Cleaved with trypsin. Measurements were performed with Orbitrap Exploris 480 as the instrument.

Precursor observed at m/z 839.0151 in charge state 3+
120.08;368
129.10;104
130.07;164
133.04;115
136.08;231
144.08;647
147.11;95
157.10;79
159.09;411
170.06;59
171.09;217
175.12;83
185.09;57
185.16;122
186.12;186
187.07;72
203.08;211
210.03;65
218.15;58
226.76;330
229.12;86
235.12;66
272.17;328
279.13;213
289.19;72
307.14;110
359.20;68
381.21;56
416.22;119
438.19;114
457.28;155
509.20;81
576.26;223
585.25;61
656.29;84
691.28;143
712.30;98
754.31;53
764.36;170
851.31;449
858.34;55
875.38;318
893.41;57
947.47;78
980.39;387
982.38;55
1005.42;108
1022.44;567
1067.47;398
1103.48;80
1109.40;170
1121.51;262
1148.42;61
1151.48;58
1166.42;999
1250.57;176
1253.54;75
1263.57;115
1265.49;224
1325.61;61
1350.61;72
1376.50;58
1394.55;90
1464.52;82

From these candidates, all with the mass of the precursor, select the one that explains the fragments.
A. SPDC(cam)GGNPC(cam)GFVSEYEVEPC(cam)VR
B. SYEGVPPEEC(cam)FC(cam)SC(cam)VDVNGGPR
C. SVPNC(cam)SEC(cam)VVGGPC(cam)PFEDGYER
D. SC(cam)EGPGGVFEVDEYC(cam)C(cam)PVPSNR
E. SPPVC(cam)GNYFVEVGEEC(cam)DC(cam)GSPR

Which one? E, SPPVC(cam)GNYFVEVGEEC(cam)DC(cam)GSPR. Matched fragment ions of the b and y series: 2 for A, 2 for B, 1 for C, 1 for D and 18 for E.

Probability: 99%
Peak assignments: 175.12 y1 | 272.17 y2 | 359.20 y3 | 416.22 y4 | 576.26 y5 | 691.28 y6 | 851.31 y7 | 1109.40 y9 | 1166.42 y10 | 1265.49 y11 | 1394.55 y12 | 185.09 b2 | 381.21 b4 | 712.30 b7 | 875.38 b8 | 1022.44 b9 | 1121.51 b10 | 1250.57 b11 | 1148.42 y10-H2O | 858.34 b8-NH3 | 1005.42 b9-NH3 | 157.10 a2 | 187.07 int GE | 229.12 int VE | 120.08 imm. F | 133.04 imm. C(cam) | 136.08 imm. Y